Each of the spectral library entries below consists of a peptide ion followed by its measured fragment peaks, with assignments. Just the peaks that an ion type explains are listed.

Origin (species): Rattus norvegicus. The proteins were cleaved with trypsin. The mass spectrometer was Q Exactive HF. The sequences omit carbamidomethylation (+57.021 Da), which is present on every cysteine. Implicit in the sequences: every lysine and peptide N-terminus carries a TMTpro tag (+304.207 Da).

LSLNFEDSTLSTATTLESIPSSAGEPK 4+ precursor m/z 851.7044
120.081 19 imm. F
185.092 3 int PS
277.119 2 int FE
305.215 3 whole tag
343.161 3 int PSSA
392.146 4 int FED
418.299 6 b(1)
451.320 20 y(1)
505.331 5 b(2)
529.226 8 int PSSAGE
548.373 100 y(2)
618.415 9 b(3)
732.459 29 b(4)
734.438 13 y(4)
805.476 4 y(5)
879.526 20 b(5)
892.509 4 y(6)
991.541 2 b(6)-17
1008.571 15 b(6)
1058.582 3 y(8)-18
1076.593 37 y(8)
1123.595 14 b(7)
1192.619 5 b(8)-18
1210.630 7 b(8)
1293.666 20 b(9)-18
1311.678 7 b(9)
1406.752 15 b(10)-18
1424.763 7 b(10)
1511.795 4 b(11)
1594.830 3 b(12)-18
1665.867 6 b(13)-18
1867.961 3 b(15)-18
How sure: high, 99%

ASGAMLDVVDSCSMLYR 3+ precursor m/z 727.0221
136.076 7 imm. Y
175.119 20 y(1)
187.108 7 int DV-28
215.103 5 int DV
229.118 10 int LD
305.215 7 whole tag
321.156 4 y(2)-17
338.183 9 y(2)
348.257 11 a(1)
360.159 10 int MLD
376.252 8 b(1)
451.266 6 y(3)
463.284 4 b(2)
520.306 13 b(3)
563.347 7 a(4)
573.336 4 b(4)-18
582.306 6 y(4)
591.342 97 b(4)
669.339 14 y(5)
694.388 7 a(5)
722.383 100 b(5)
829.370 15 y(6)
835.467 17 b(6)
916.402 52 y(7)
950.494 80 b(7)
1013.415 8 y(8)-18
1031.429 79 y(8)
1049.563 12 b(8)
1112.485 4 y(9)-18
1130.498 56 y(9)
1229.566 12 y(10)
1344.593 17 y(11)
How sure: high, 99%

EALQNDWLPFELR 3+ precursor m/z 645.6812
120.081 2 imm. F
158.092 3 y(1)-17
159.092 40 imm. W
175.119 9 y(1)
217.134 6 int PF-28
230.077 3 int ND
242.150 1 int LQ
243.109 1 int QN
245.129 5 int PF
271.175 4 y(2)-17
277.118 2 int FE
288.203 14 y(2)
305.215 1 whole tag
358.135 2 int QND
374.171 9 int PFE
406.263 2 a(1)
416.157 2 int NDW
417.246 4 y(3)
434.257 14 b(1)
477.299 3 a(2)
487.255 3 int LPFE
487.284 1 b(2)-18
505.294 47 b(2)
547.287 1 y(4)-17
564.314 10 y(4)
590.383 6 a(3)
600.368 1 b(3)-18
618.378 39 b(3)
661.367 100 y(5)
718.443 3 a(4)
746.437 17 b(4)
757.421 1 y(6)-17
774.451 22 y(6)
860.479 4 b(5)
958.480 5 b(6)-17
960.531 18 y(7)
975.507 40 b(6)
1075.557 6 y(8)
1133.592 2 a(7)
1144.559 1 b(7)-17
1161.588 5 b(7)
1172.576 1 y(9)-17
1189.601 7 y(9)
How sure: high, 99%

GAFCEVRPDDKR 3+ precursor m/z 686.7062
175.119 4 y(1)
304.213 4 y(2)^2+
580.341 1 b(3)
590.395 2 y(2)-17
607.421 30 y(2)
705.422 2 y(3)-17
722.448 10 y(3)
740.373 1 b(4)
841.420 1 a(5)
869.414 6 b(5)
934.529 5 y(5)
1124.584 4 b(7)
1172.671 2 y(7)-17
1189.698 10 y(7)
1336.664 11 b(9)
1451.691 24 b(10)
1460.771 2 y(9)-18
2058.104 100 p
How sure: high, 99%